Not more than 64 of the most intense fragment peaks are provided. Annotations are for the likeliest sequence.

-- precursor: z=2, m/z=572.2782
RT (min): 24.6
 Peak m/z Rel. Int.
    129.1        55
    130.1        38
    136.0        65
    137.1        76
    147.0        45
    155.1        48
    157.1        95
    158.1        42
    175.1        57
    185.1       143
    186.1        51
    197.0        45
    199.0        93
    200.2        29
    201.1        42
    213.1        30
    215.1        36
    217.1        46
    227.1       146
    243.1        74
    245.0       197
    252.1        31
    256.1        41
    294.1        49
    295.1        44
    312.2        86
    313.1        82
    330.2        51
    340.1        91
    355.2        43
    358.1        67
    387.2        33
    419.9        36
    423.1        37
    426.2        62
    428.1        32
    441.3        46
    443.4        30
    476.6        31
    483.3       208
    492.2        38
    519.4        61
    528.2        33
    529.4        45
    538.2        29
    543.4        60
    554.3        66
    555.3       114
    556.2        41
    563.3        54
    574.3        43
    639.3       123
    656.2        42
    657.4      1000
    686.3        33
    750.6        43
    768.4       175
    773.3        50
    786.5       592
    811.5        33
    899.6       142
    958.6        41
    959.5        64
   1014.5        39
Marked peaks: y1 +R[Label:13C(6)15N(4)] = 185.1, y3 +LQ = 426.2, y4 +G = 483.3, y6 +SS = 657.4, y7 +E = 786.5, y8 +L = 899.6, y9 +D = 1014.5, b2 +ED = 245.0, b3 +L = 358.1, b5 +ES = 574.3, b9 = 959.5, y6-H2O = 639.3, y7-H2O = 768.4, b2-H2O = 227.1, b3-H2O = 340.1, a2 = 217.1, a3 = 330.2
Sequences that fit:
#1 EDLESSGLQR[Label:13C(6)15N(4)] [0.99]
Mods: a heavy SILAC label on R10
Monoisotopic mass: 1142.5443 Da
Precursor error: -2.1 ppm
Bond coverage: 8 of 9
Precursor neutral mass: 1142.542 Da
Stretches of unproven order: L8-Q9

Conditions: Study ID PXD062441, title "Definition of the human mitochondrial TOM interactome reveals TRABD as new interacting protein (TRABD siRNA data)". The sample analysed here came from Homo sapiens. The study maps the human mitochondrial TOM complex interactome and identifies TRABD as a new interactor. In this dataset, HEK293 cells were treated with TRABD siRNA or non-targeting siRNA, SILAC labelled, and lysates were mixed to measure the effect of TRABD knockdown on the cellular proteome, in four biological replicates with a label switch. Conditions of this sample: strain: HEK293 Flp-In T-REx; material: whole cell lysate; medium: SILAC DMEM high glucose with 10% dialyzed FBS; time: 72 h after siRNA transfection; silac mix: TRABD siRNA versus non-targeting siRNA. Cleaved with trypsin. Instrument and fragmentation method: Orbitrap Ascend, HCD. Fragment m/z values are accurate only to about 0.5.